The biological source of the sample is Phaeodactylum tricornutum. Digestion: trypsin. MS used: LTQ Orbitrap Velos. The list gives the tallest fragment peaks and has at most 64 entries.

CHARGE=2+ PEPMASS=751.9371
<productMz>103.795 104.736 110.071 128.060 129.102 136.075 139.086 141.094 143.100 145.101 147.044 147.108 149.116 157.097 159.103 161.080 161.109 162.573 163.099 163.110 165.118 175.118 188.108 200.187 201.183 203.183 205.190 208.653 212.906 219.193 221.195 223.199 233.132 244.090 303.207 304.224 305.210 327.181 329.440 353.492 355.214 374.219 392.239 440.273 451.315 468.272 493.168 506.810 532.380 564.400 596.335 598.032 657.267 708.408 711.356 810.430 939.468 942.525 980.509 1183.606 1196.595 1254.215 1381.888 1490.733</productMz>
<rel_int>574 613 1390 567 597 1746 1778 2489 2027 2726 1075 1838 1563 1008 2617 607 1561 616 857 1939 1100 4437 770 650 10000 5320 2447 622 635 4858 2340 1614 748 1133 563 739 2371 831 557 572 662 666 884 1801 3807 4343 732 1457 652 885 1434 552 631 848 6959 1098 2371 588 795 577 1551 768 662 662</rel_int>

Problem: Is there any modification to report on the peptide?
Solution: The answer is yes: an iTRAQ 8-plex tag on the N-terminus and an iTRAQ 8-plex tag on K7.

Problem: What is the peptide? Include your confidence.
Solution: [+304.2054]-YQDVEIK[+304.2054]
Probability: 98%

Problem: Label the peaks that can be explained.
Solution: 451.315 (y1); 564.400 (y2); 468.272 (b1); 596.335 (b2); 711.356 (b3); 810.430 (b4); 939.468 (b5); 440.273 (a1); 136.075 (imm(Y)); 305.210 (tag ion)

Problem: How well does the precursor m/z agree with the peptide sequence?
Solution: That is an error of -0.3 ppm, since the calculated m/z is 751.9374.